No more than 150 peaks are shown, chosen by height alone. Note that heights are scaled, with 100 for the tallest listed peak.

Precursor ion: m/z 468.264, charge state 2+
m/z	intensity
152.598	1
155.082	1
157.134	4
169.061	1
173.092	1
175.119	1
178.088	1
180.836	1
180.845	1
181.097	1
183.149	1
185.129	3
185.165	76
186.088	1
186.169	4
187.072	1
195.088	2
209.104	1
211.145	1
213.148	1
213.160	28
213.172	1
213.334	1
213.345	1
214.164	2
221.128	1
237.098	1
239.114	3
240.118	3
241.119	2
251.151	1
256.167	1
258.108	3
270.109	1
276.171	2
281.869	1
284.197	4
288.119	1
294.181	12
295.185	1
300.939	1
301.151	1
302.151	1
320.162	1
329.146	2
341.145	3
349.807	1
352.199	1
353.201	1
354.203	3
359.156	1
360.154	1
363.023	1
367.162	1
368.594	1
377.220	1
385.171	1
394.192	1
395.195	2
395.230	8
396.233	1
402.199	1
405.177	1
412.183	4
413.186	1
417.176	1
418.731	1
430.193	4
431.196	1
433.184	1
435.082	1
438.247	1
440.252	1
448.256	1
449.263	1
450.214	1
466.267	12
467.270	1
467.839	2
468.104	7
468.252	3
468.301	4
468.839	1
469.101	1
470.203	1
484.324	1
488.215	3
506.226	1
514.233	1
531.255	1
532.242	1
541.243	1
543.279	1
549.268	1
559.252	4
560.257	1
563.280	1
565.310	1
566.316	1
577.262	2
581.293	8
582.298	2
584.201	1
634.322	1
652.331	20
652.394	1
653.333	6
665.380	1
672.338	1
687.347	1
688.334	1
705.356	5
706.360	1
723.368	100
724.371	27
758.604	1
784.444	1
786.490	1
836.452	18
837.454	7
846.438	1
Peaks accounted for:
294.181,y2 +FK
395.230,y3 +T
466.267,y4 +A
581.293,y5 +D
652.331,y6 +A
723.368,y7 +A
836.452,y8 +L
418.731,y8 2+
213.160,b2 +VL
284.197,b3 +A
276.171,y2-H2O
377.220,y3-H2O
448.256,y4-H2O
563.280,y5-H2O
634.322,y6-H2O
705.356,y7-H2O
185.165,a2
155.082,int(AT-H2O)
157.134,int(LA-CO)
173.092,int(AT)
185.129,int(LA)
187.072,int(AD)
256.167,int(LAA)
258.108,int(AAD)
270.109,int(DAT-H2O)
288.119,int(DAT)
302.151,int(ATF-H2O)
320.162,int(ATF)
329.146,int(AADA)
359.156,int(ADAT)
186.169,a2 M+1
295.185,y2 M+1
396.233,y3 M+1
449.263,y4-H2O M+1
467.270,y4 M+1
582.298,y5 M+1
653.333,y6 M+1
706.360,y7-H2O M+1
724.371,y7 M+1
837.454,y8 M+1
Sequences that fit:
  VLAADATFK 99%
Formula: C43H70N10O13 | Bonds covered: 7 of 8 | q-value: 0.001 | Measured neutral mass: 934.513 Da

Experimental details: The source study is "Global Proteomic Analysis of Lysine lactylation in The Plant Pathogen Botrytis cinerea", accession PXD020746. The protease here was trypsin. The mass spectrometer used was Q Exactive HF, with HCD as the fragmentation method.